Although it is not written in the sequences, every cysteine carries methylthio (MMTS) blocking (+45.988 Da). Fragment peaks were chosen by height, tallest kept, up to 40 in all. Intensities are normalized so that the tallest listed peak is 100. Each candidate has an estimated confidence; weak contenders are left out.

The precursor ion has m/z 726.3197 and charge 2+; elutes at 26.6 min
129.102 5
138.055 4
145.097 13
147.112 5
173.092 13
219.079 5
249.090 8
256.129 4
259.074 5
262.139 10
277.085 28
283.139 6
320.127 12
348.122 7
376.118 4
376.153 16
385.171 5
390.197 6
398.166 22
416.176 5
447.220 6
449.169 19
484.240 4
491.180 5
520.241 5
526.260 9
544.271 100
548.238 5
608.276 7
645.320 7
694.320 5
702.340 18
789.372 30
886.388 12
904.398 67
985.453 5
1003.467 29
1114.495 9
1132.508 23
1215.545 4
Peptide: TAM[+15.9949]EVDSGTPGGADK
How sure: 0.99
Alternative assignments: nothing close
Calculated monoisotopic mass: 1450.6246 Da | Error: +0.2 ppm | Precursor neutral mass: 1450.625 Da | Residues whose order the peaks leave open: T1-A2, G12-A13
Labelled peaks: 544.271 [y6], 904.398 [y10], 789.372 [y9], 1003.467 [y11], 277.085 [int. M[+15.9949]E], 1132.508 [y12], 398.166 [int. PGGAD], 449.169 [b4], 702.340 [y8], 376.153 [int. M[+15.9949]EV], 173.092 [b2], 145.097 [a2], 320.127 [b3], 886.388 [y10-H2O], 262.139 [y2], 1114.495 [y12-H2O], 526.260 [y6-H2O], 249.090 [int. M[+15.9949]E-CO], 348.122 [int. AM[+15.9949]E], 645.320 [y7], 283.139 [int. PGGA], 390.197 [y4], 447.220 [y5], 219.079 [int. AM[+15.9949]], 985.453 [y11-H2O], 491.180 [int. M[+15.9949]EVD], 129.102 [y1-H2O], 259.074 [int. M[+15.9949]E-H2O], 147.112 [y1], 694.320 [p-CH4SO 2+], 520.241 [a5], 385.171 [b4-CH4SO], 548.238 [b5], 256.129 [b3-CH4SO], 484.240 [b5-CH4SO], 1215.545 [y13-CH4SO]

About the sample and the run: This sample is of Marchantia polymorpha origin. Protein cleavage by trypsin. Fragment spectra were generated by HCD and measured on Orbitrap Exploris 480.